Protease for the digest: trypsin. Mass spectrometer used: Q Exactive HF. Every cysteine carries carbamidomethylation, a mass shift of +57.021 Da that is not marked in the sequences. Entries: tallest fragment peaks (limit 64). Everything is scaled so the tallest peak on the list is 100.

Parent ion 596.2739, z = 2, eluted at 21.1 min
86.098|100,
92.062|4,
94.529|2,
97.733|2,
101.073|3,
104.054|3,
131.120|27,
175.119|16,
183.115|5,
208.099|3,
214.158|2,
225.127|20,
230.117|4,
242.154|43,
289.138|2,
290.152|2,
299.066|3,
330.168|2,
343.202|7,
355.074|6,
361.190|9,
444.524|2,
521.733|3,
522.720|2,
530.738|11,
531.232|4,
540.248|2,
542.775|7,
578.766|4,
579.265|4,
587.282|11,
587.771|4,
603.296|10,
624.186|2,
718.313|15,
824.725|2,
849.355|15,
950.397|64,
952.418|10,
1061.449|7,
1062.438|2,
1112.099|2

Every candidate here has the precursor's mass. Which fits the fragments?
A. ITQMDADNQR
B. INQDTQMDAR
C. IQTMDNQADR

C
Ion matches (b and y): 5 for A, 2 for B and 8 for C.

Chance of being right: 99%
What each peak is: [(86.098, "Imm-L/I"), (950.397, "y8"), (242.154, "b2"), (225.127, "b2-NH3"), (175.119, "y1"), (718.313, "y6"), (849.355, "y7"), (530.738, "y9-H2O++"), (587.282, "prec-H2O++"), (603.296, "y5"), (361.190, "y3"), (343.202, "b3"), (1061.449, "y9-NH3"), (230.117, "internal-QT"), (587.771, "prec-NH3++"), (531.232, "y9-NH3++"), (104.054, "Imm-M"), (101.073, "Imm-Q"), (290.152, "y2"), (214.158, "a2")]